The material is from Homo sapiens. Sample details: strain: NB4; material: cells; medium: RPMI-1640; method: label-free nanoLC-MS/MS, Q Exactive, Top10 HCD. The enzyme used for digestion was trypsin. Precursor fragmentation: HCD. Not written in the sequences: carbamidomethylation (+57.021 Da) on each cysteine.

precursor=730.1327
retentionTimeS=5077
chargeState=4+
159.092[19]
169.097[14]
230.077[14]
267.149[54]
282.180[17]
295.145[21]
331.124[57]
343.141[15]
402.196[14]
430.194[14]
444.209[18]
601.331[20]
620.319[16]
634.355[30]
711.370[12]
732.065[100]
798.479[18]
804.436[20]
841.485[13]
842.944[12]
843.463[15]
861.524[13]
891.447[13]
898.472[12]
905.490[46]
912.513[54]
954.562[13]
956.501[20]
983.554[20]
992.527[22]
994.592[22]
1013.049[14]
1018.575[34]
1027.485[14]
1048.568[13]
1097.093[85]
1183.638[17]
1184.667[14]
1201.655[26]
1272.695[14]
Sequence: FFTDNVPALVQGFHAAPQDVKPNYLK with an M+1 precursor (very likely)
PTMs: none; Theoretical neutral mass: 2915.4970 Da; Intensity explained: 44%; Species: Homo sapiens; Precursor neutral mass: 2916.502 Da (M+1 peak); Stretches of unproven order: T3-V6, V10-Q11, G12-A15, P17-D19, V20-K21, P22-K26
Explained peaks:
267.15 → a_2
282.18 → internal PAL
295.15 → b_2
331.12 → internal TDN
430.19 → internal TDNV
601.33 → y_10^2+
634.36 → y_5
842.94 → y_15^2+
861.52 → y_7
956.50 → y_17^2+
1013.05 → y_18^2+
1048.57 → y_19^2+
1097.09 → y_20^2+
1183.64 → y_10-H2O
1201.66 → y_10
1272.70 → y_11